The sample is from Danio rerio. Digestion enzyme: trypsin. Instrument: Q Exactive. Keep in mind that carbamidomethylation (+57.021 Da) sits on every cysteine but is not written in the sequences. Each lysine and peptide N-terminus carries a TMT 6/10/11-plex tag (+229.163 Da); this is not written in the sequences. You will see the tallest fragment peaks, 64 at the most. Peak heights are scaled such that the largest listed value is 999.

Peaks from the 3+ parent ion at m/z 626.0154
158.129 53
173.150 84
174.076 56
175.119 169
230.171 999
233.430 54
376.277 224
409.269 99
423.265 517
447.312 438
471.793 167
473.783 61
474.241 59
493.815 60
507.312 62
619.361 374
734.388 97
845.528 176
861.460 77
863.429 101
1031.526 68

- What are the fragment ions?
  y(1) 376.277 | y(2) 447.312 | y(4) 619.361 | y(5) 734.388 | y(6) 863.429 | y(8) 1031.526 | b(4) 845.528 | b(4)^2 423.265 | b(5)^2 471.793 | b(6)^2 507.312 | cleaved tag 230.171

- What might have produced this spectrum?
  KGSNPAEN(deam)GDAK (0.99)

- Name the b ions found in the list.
  b4, b5 and b6.

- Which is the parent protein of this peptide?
  High mobility group nucleosomal-binding domain 2 (hmgn2, Q3B732), residues 51 to 62.